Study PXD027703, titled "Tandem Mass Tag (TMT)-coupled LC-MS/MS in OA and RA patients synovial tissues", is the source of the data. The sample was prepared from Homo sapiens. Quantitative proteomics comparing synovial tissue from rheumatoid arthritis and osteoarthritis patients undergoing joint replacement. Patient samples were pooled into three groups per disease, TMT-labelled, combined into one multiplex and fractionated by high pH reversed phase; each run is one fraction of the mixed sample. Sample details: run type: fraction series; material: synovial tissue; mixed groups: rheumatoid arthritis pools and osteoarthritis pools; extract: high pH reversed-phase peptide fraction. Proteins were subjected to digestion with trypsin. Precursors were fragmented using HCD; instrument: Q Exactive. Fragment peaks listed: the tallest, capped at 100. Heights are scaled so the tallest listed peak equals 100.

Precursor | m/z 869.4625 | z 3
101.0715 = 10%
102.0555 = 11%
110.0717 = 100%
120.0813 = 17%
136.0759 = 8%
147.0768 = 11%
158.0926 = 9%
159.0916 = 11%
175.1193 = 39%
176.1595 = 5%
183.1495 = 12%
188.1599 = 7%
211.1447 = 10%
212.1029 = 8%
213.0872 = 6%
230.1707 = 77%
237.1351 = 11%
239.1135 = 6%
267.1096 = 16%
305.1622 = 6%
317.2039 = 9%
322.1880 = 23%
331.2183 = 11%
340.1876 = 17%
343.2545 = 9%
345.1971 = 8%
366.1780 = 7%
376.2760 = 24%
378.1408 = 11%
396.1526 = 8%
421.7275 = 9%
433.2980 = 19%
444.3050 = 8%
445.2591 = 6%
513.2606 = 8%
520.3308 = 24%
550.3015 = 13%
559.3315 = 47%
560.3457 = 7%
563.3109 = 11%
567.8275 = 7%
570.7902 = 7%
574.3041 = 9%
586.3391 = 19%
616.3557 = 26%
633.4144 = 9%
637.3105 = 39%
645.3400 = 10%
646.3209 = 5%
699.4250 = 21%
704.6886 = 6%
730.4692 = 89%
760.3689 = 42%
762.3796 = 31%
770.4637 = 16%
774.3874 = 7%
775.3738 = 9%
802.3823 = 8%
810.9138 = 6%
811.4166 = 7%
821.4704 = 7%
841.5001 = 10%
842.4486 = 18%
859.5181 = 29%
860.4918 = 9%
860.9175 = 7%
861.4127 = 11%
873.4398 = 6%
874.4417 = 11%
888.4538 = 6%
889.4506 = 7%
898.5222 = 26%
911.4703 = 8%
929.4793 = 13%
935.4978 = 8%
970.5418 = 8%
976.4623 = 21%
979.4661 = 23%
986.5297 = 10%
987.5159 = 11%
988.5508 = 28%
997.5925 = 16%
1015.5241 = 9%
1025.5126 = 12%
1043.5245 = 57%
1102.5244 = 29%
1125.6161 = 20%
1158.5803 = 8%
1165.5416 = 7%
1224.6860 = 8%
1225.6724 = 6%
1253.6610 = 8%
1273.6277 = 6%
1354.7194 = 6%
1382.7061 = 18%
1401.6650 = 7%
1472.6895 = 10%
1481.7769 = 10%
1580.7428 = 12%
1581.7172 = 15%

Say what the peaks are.
376.28	y1
433.30	y2
520.33	y3
633.41	y4
730.47	y5
859.52	y6
988.55	y7
1125.62	y8
563.31	y8(2+)
1224.69	y9
331.22	b1
444.31	b2
559.33	b3
616.36	b4
842.45	b6
929.48	b7
1043.52	b8
1253.66	b10
1382.71	b11
1481.78	b12
874.44	b14(2+)
841.50	y6-H2O
970.54	y7-H2O
987.52	y16-NH3(2+)
1015.52	y17-H2O(2+)
911.47	b7-H2O
1025.51	b8-H2O
1225.67	a10
183.15	internal-PL-CO
211.14	internal-PL
212.10	internal-NP
237.14	internal-VH
239.11	internal-HE-CO
267.11	internal-HE
340.19	internal-PLE
366.18	internal-EVH
378.14	internal-HEE-H2O
396.15	internal-HEE
102.06	immonium E
110.07	immonium H
230.17	tag ion

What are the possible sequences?
  (tmt)-TLDGPESNPLEVHEEPLSGK(tmt) (99%)